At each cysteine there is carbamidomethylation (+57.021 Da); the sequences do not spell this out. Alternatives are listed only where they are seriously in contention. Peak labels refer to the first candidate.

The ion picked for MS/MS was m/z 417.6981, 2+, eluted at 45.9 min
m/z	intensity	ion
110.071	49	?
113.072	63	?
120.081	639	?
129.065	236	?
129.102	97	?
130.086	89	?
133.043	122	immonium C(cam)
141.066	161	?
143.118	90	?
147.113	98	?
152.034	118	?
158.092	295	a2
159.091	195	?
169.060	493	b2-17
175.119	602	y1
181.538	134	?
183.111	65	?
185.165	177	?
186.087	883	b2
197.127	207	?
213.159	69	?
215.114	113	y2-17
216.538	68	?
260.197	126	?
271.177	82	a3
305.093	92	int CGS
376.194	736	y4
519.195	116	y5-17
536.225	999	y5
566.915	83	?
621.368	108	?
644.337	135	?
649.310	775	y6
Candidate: GQLCGSGR
Estimated confidence: 95%
Mods: only the fixed ones; Monoisotopic mass: 833.3814 Da; Share of listed intensity explained: 64%; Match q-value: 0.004; Observed mass: 833.382 Da

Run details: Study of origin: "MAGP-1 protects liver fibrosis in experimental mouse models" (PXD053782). organism=Mus musculus. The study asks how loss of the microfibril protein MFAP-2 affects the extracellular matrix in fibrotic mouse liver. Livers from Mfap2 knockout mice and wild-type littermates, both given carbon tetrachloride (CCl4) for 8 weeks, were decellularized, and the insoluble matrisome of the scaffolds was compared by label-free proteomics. Sample conditions: material: liver extracellular matrix scaffold; genotype: wild type (Mfap2+/+ littermate); treatment: carbon tetrachloride (CCl4) injection; time: 8 weeks of CCl4; extract: decellularized insoluble matrix, in-solution digest. Proteins were digested with trypsin. The instrument was LTQ Orbitrap Elite, and the fragmentation method was HCD.